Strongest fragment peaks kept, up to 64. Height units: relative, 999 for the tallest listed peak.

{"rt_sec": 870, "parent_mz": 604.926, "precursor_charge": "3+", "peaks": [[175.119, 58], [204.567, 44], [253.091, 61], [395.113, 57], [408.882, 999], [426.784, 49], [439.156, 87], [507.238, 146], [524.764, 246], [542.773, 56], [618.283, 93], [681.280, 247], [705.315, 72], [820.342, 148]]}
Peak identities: y(1) 175.119, y(6) 618.283, y(7) 705.315, y(8) 820.342, b(2) 253.091, b(4) 439.156, b(6) 681.280
Best hit: DHGEIEPSQDSGAAEDR
Conf.: 90%
Lower-ranked matches: none close
Calculated monoisotopic mass: 1811.7558 Da | Matched intensity: 32% | Bond coverage: 7 of 16 | Measured neutral mass: 1811.756 Da

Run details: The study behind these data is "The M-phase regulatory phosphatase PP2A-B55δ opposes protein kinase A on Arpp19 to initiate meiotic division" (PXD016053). Species: Xenopus laevis. The enzyme used for digestion was trypsin. Spectra were acquired on Q Exactive Plus.